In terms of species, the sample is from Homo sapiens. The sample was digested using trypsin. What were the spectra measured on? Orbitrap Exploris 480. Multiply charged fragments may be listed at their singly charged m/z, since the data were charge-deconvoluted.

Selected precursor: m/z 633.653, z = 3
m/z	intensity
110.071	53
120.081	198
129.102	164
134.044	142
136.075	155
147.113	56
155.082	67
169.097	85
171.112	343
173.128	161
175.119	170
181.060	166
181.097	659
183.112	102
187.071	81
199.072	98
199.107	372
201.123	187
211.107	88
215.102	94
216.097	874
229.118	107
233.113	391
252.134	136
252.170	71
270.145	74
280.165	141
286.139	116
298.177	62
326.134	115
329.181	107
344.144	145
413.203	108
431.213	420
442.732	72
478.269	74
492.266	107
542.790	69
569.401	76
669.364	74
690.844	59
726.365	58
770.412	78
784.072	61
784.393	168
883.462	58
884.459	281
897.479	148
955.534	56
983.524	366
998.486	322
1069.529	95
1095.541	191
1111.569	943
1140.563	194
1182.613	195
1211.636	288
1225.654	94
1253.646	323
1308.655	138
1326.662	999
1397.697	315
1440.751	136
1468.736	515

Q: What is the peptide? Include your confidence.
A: SQLGDRLNVEVDAAPTVD
Reliability: near certain, 99%

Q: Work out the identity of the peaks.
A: 134.04 = y1, 169.10 = internal AP, 171.11 = internal LG, 173.13 = internal TV-28, 181.10 = internal PT-18, 183.11 = internal TV-18, 187.07 = internal DA, 199.07 = b2-17, 199.11 = internal PT, 201.12 = internal TV, 211.11 = internal VE-18, 215.10 = y2-18, 216.10 = b2, 229.12 = internal VE, 233.11 = y2, 252.13 = internal APT-18, 270.15 = internal APT, 280.17 = internal PTV-18, 286.14 = internal LGD, 298.18 = internal PTV, 326.13 = internal EVD-18, 329.18 = b3, 344.14 = internal EVD, 413.20 = y4-18, 431.21 = y4, 442.73 = b8(2+), 492.27 = b9(2+), 690.84 = b13-17(2+), 726.37 = b14-17(2+), 770.41 = b7, 883.46 = b17(2+), 884.46 = b8, 955.53 = a9, 983.52 = b9, 1095.54 = b10-17, 1211.64 = b11, 1308.66 = b12-18, 1326.66 = b12, 1397.70 = b13, 1468.74 = b14

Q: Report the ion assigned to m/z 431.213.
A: The annotation at m/z 431.213 is y4, which stands for the last 4 residues (PTVD), charge 1+.

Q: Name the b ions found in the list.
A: b2, b3, b7, b8, b9, b11, b12, b13, b14 and b17.